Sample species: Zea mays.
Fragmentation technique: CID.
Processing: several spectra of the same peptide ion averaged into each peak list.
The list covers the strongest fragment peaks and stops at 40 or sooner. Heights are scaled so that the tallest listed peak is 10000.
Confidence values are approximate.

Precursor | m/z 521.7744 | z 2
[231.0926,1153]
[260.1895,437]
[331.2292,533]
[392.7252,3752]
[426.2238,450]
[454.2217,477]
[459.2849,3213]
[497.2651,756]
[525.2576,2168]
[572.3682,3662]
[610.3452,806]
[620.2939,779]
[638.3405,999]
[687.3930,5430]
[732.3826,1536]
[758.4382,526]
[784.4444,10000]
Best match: EEPDLGAALK
Confidence: confident, 99%
Mods: none
Molecular formula: C45H75N11O17
Explained intensity: 84%
Assignments: 231.09 -> a2, 260.19 -> y2, 331.23 -> y3, 392.73 -> y8^2, 454.22 -> internal PDLGA, 459.28 -> y5, 525.26 -> internal PDLGAA, 572.37 -> y6, 687.39 -> y7, 784.44 -> y8